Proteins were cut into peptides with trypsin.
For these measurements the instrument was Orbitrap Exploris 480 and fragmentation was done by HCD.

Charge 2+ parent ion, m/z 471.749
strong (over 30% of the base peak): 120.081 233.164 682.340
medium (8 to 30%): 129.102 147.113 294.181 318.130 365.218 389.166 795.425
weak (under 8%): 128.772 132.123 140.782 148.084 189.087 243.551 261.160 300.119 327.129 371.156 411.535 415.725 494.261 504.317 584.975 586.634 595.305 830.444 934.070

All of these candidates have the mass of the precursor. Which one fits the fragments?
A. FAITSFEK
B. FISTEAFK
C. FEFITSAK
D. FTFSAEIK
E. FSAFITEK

Which one? B, FISTEAFK.

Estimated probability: 0.99
Explained peaks: 120.081 (Imm-F) | 129.102 (y1-H2O) | 147.113 (y1) | 189.087 (internal-ST) | 233.164 (a2) | 261.160 (b2) | 294.181 (y2) | 300.119 (internal-STE-H2O) | 318.130 (internal-STE) | 365.218 (y3) | 389.166 (internal-STEA) | 494.261 (y4) | 595.305 (y5) | 682.340 (y6) | 795.425 (y7)